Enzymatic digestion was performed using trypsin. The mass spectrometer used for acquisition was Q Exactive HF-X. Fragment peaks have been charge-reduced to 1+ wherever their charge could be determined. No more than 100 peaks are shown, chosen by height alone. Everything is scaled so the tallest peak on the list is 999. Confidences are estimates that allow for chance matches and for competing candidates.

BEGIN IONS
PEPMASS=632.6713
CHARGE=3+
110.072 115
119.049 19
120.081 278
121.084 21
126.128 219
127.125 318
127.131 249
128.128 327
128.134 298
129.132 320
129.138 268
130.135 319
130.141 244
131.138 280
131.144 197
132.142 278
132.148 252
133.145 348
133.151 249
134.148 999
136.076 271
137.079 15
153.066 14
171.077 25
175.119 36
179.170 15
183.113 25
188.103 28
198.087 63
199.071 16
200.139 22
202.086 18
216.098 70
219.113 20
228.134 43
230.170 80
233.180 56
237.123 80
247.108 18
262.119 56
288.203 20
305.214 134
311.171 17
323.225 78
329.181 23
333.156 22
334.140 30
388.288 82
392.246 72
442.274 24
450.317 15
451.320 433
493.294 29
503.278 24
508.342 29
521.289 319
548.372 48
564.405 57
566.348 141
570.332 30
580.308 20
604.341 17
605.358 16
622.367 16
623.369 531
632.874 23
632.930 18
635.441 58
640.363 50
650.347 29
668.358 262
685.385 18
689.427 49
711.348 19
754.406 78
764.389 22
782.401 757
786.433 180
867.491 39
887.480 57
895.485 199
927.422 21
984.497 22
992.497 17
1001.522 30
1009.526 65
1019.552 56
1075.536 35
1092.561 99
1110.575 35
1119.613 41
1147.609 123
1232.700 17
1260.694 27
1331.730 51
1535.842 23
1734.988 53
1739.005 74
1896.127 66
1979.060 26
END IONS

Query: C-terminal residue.
It is lysine (K).

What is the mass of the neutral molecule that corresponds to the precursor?
With 1.00728 as the proton mass, (m/z − 1.00728) × 3 = 1894.992 Da.

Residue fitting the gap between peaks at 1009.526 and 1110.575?
gap=101.049; residue=threonine (T); residue mass=101.048

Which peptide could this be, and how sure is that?
[TMTpro]-SEFNLNTYGDK[TMTpro]
Posterior probability: 99%

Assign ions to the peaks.
- imm(F), 120.081
- imm(F) iso1, 121.084
- tag reporter, 126.128
- tag reporter, 127.125
- tag reporter, 127.131
- tag reporter, 128.128
- tag reporter, 128.134
- tag reporter, 129.132
- tag reporter, 129.138
- tag reporter, 130.135
- tag reporter, 130.141
- tag reporter, 131.138
- tag reporter, 131.144
- tag reporter, 132.142
- tag reporter, 132.148
- tag reporter, 133.145
- tag reporter, 133.151
- tag reporter, 134.148
- imm(Y), 136.076
- imm(Y) iso1, 137.079
- int(NT-CO), 188.103
- int(NT-H2O), 198.087
- int(NL-CO), 200.139
- int(NT), 216.098
- int(NL), 228.134
- int(FN), 262.119
- whole tag, 305.214
- int(LNT-H2O), 311.171
- int(LNT), 329.181
- b1, 392.246
- y1, 451.320
- a2, 493.294
- b2-H2O, 503.278
- b2, 521.289
- y2, 566.348
- y3-H2O, 605.358
- y3, 623.369
- a3, 640.363
- b3-H2O, 650.347
- b3, 668.358
- a4, 754.406
- b4-H2O, 764.389
- b4, 782.401
- y4, 786.433
- a5, 867.491
- y5, 887.480
- b5, 895.485
- y6-NH3, 984.497
- b6-NH3, 992.497
- y6, 1001.522
- b6, 1009.526
- b7-H2O, 1092.561
- b7, 1110.575

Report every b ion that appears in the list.
b1, b2, b3, b4, b5, b6 and b7.

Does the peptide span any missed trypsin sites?
Missed sites: 0.

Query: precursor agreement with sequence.
That is an error of -0.1 ppm, since the calculated m/z is 632.6713.

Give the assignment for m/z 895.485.
At m/z 895.485 the ion is b5, which denotes the first 5 residues (SEFNL), charge 1+.